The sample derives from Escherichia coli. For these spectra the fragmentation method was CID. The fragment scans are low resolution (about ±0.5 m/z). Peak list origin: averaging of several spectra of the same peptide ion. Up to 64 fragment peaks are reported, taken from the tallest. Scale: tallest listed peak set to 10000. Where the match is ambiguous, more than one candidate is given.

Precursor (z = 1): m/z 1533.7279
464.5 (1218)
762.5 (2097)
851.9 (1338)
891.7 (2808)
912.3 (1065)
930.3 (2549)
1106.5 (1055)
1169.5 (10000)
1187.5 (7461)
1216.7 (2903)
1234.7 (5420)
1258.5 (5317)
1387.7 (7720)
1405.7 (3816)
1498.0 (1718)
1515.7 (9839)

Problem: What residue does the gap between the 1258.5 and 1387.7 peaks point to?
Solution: Gap of 129.2 observed, consistent with residue mass 129.0 for glutamate (E).

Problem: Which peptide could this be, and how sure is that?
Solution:
#1 LADEVDESAKEAEK	near certain, 99%

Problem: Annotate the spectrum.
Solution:
ion	m/z
y7	762.5
y8	891.7
b9-H2O	912.3
b9	930.3
b11-H2O	1169.5
b11	1187.5
y11-H2O	1216.7
y11	1234.7
b12	1258.5
b13	1387.7
prec-H2O	1515.7

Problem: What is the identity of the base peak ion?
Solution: That's b11-H2O at m/z 1169.5, in other words the first 11 residues (LADEVDESAKE), charge 1+ after loss of water.

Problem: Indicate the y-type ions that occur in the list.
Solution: y7, y8 and y11.